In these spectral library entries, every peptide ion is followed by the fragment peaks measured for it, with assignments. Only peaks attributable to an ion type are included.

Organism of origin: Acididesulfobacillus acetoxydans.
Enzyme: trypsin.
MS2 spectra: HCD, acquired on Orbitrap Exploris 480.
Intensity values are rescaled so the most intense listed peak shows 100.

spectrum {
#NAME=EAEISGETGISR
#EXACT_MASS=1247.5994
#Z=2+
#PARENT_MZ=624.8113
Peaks
(806.404, 100) = y_8
(719.373, 36) = y_7
(175.120, 31) = y_1
(919.485, 27) = y_9
(330.131, 26) = b_3
(183.078, 14) = b_2-18
(102.056, 14) = a_1
(533.307, 12) = y_5
(173.093, 12) = a_2
(201.089, 11) = b_2
(1048.532, 11) = y_10
(201.125, 11) = internal-IS
(231.099, 10) = internal-ET
(312.120, 9) = b_3-18
(213.088, 9) = internal-ET-18
(512.242, 8) = b_5-18
(1119.564, 7) = y_11
(432.258, 7) = y_4
(258.147, 6) = internal-ISG
(262.153, 6) = y_2
(788.391, 6) = y_8-18
(203.104, 4) = internal-ET-28
}
Match confidence: confident, 99%

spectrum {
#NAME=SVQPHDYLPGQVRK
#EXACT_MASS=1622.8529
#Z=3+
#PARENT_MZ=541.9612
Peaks
(129.103, 100) = y_1-18
(684.418, 54) = y_6
(159.114, 33) = a_2
(147.113, 25) = y_1
(342.713, 22) = y_6^2+
(655.359, 13) = y_11^2+
(101.072, 12) = Imm-Q
(587.366, 10) = y_5
(130.087, 10) = y_1-17
(606.830, 10) = y_10^2+
(827.375, 10) = b_7
(598.321, 9) = y_10-17^2+
(710.884, 9) = y_12-18^2+ 13C
(187.110, 8) = b_2
(1075.597, 7) = y_9
(710.380, 6) = y_12-18^2+
(110.072, 5) = Imm-H
(570.335, 5) = y_5-17
(960.575, 4) = y_8
(136.076, 4) = Imm-Y
(940.458, 4) = b_8
(667.388, 4) = y_6-17
}
Match confidence: confident, 99%

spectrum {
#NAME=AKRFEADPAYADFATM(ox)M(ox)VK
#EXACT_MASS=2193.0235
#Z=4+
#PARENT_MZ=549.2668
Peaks
(129.103, 100) = y_1-18
(120.081, 86) = Imm-F
(136.076, 59) = Imm-Y
(493.759, 56) = b_9^2+
(575.290, 37) = b_10^2+
(668.320, 36) = b_12^2+
(641.301, 33) = y_5
(818.418, 33) = b_7
(712.340, 23) = y_6
(577.307, 22) = y_5-64
(147.114, 20) = y_1
(104.054, 16) = Imm-M
(986.512, 15) = b_9
(648.343, 14) = y_6-64
(130.087, 12) = y_1-17
(518.226, 12) = internal-PAYAD
(458.241, 10) = b_8^2+
(610.811, 10) = b_11^2+
(409.711, 10) = b_7^2+
(350.136, 9) = internal-YAD
}
Match confidence: confident, 99%